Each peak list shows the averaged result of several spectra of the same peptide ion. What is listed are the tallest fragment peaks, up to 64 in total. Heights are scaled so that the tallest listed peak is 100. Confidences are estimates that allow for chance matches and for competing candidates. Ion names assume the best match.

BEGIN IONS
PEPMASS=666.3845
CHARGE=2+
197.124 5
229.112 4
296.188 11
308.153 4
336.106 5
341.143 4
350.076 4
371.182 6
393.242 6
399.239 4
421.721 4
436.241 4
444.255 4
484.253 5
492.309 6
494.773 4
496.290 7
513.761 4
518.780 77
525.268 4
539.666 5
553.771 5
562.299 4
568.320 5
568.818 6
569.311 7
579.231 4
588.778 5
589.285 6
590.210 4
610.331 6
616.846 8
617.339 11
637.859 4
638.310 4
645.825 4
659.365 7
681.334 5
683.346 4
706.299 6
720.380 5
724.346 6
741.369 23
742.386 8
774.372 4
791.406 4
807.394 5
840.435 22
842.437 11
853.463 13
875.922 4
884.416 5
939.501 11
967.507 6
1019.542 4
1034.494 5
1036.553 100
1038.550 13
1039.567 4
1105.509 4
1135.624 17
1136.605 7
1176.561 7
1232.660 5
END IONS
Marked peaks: 496.290 -> y4, 610.331 -> y5, 741.369 -> y6, 840.435 -> y7, 939.501 -> y8, 1036.553 -> y9, 518.780 -> y9²⁺, 1135.624 -> y10, 568.320 -> y10²⁺, 1232.660 -> y11, 616.846 -> y11²⁺, 197.124 -> b2, 296.188 -> b3, 393.242 -> b4, 492.309 -> b5, 724.346 -> y6-NH3, 568.818 -> y10²⁺ 13C, 569.311 -> y10²⁺ 13C2, 617.339 -> y11²⁺ 13C
Peptide candidates:
  VPVPVVMNHIAR (99%)
Modified residues: none
Elemental formula: C60H102N18O14S
Explained intensity: 59%
Cleavages seen: 8 of 11
Residues whose order the peaks leave open: H9-R12

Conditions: The origin of the sample is Zea mays. Tandem mass spectra were obtained by CID.